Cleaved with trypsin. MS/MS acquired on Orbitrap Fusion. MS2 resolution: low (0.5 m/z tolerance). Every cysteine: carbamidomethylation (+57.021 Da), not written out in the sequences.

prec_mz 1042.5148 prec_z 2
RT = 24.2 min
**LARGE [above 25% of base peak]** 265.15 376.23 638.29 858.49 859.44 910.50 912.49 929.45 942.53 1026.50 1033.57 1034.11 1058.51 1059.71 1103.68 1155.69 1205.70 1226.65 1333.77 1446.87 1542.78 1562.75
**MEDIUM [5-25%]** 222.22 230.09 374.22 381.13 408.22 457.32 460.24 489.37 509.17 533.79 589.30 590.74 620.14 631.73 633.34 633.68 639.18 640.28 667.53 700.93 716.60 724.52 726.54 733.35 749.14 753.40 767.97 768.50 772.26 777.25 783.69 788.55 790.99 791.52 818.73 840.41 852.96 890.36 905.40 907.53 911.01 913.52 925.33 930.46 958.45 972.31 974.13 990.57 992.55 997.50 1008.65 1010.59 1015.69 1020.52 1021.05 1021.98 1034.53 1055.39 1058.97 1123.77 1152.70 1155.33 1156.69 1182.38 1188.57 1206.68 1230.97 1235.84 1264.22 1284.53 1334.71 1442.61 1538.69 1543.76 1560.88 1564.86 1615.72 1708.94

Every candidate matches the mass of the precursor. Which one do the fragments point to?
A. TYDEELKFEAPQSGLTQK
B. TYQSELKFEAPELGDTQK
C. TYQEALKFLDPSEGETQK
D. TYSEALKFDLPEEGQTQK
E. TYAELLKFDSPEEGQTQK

A.

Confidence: 0.99
Labelled peaks:
ion	m/z
y3	376.23
y4	489.37
y6	633.34
y8	858.49
y9	929.45
y10	1058.51
y11	1205.70
y12	1333.77
y12(2+)	667.53
y13	1446.87
y14(2+)	788.55
y15(2+)	852.96
y16(2+)	910.50
b2	265.15
b4	509.17
b5	638.29
b8	1026.50
b9	1155.69
b10	1226.65
b13	1538.69
b15	1708.94
y9-NH3	912.49
b6-H2O	733.35
p-H2O(2+)	1033.57
y8 M+1	859.44
y9-NH3 M+1	913.52
y9 M+1	930.46
b9 M+1	1156.69
y11 M+1	1206.68
y12 M+1	1334.71